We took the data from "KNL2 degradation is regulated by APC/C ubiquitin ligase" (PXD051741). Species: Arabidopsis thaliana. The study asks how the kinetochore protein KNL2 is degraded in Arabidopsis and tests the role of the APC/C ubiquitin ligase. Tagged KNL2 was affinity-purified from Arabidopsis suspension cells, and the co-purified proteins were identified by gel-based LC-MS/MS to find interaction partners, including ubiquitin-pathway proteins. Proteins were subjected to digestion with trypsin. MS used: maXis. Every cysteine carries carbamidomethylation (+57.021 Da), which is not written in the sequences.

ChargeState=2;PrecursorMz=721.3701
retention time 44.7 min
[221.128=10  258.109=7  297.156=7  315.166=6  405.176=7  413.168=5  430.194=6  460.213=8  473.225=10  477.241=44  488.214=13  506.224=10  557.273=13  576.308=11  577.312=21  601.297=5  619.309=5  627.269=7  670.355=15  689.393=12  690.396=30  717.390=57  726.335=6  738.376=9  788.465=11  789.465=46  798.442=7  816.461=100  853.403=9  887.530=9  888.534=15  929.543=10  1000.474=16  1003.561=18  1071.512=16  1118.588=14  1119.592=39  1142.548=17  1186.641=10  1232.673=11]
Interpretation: TVVAAFDYNLNSK 90%
Calculated mass: 1440.7249 Da; Explained intensity: 10%; Bond coverage: 5 of 12; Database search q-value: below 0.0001; Neutral mass: 1440.726 Da
Matched peaks:
738.376,y6
853.403,y7 +D
1000.474,y8 +F
1071.512,y9 +A
1142.548,y10 +A